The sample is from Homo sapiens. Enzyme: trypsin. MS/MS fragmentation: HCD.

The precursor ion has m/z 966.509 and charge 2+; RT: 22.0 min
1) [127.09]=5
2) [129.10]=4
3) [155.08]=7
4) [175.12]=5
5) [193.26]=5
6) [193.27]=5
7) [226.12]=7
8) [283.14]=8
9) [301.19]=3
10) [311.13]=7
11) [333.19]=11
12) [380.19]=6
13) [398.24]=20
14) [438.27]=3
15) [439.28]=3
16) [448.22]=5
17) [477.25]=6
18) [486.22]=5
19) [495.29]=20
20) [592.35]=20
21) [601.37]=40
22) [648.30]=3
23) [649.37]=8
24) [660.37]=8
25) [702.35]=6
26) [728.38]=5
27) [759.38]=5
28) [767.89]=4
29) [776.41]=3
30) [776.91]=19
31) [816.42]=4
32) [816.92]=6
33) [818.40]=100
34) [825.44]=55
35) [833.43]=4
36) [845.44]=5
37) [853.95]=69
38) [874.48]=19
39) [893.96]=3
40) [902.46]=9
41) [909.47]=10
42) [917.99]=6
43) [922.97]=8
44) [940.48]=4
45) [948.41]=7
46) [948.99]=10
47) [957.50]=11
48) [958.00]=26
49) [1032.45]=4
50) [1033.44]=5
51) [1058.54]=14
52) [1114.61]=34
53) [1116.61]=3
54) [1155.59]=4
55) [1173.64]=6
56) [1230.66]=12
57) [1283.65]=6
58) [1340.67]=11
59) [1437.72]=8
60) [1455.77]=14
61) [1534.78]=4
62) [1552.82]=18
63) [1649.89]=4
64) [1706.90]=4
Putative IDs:
- PQGPPPQGGNKPQGPPPPGK 99%
Calculated monoisotopic mass: 1931.0013 Da
Intensity explained: 62%
Bonds covered: 15 of 19
Fragment matches: 127.09 -> internal GP-CO, 129.10 -> y1-H2O, 155.08 -> internal GP, 226.12 -> b2, 283.14 -> b3, 301.19 -> y3, 380.19 -> b4, 398.24 -> y4, 477.25 -> b5, 495.29 -> y5, 592.35 -> y6, 649.37 -> y7, 702.35 -> b7, 728.38 -> y15 2+, 759.38 -> b8, 767.89 -> b16 2+, 776.91 -> y16 2+, 816.42 -> b17 2+, 816.92 -> y17-NH3 2+, 825.44 -> y17 2+, 845.44 -> y18-NH3 2+, 853.95 -> y18 2+, 874.48 -> y9, 909.47 -> y19-NH3 2+, 917.99 -> y19 2+, 957.50 -> prec-H2O 2+, 958.00 -> prec-NH3 2+, 1058.54 -> b11, 1116.61 -> y11, 1155.59 -> b12, 1173.64 -> y12, 1230.66 -> y13, 1283.65 -> b13, 1340.67 -> b14, 1437.72 -> b15, 1455.77 -> y15, 1534.78 -> b16, 1552.82 -> y16, 1649.89 -> y17, 1706.90 -> y18